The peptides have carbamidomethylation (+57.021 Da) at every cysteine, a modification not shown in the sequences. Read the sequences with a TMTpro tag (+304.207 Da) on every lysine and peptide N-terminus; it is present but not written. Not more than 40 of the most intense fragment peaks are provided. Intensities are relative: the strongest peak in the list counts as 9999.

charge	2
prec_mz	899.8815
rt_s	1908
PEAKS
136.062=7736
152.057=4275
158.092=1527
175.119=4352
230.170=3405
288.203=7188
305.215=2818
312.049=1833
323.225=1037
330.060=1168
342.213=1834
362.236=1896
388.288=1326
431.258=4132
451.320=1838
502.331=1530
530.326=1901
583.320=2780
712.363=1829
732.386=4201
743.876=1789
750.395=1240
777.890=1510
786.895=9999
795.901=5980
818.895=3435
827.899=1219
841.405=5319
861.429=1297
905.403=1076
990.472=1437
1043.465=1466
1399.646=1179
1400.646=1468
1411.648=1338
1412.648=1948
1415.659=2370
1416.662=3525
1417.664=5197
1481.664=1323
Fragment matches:
* 288.203 = y2
* 175.119 = y1
* 732.386 = b5-H3PO4
* 431.258 = b2-H3PO4
* 305.215 = cleaved tag
* 530.326 = b3-H3PO4
* 362.236 = b1
* 158.092 = y1-NH3
* 990.472 = b7-H3PO4
* 861.429 = b6-H3PO4
* 905.403 = y7-CH4SO
Putative peptide: GS(ph)VSDEEM(ox)M(ox)ELR, probability 98%
PTMs: phosphorylation on S2, oxidation on M8 and oxidation on M9; Precursor mass error: -0.1 ppm; Share of listed intensity explained: 28%; From protein: Plastin-2 (Lcp1, Q61233); Neutral mass: 1797.748 Da; Order not fixed by the main ion series: S2-E10

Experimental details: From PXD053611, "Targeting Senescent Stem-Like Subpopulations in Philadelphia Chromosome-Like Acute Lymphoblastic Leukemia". Sample species: Mus musculus. Experimental condition: run type: fraction series; material: leukemia cells from xenograft; health: CRLF2-rearranged Ph-like B-cell acute lymphoblastic leukemia; treatment: ruxolitinib in vivo; extract: TiO2 phosphopeptide enrichment; mixed channels: ruxolitinib 0, 3, 7, 28, 56 days in two xenograft models; fraction: 6. Protease for the digest: trypsin. Spectra were acquired by HCD fragmentation; the instrument was Q Exactive HF.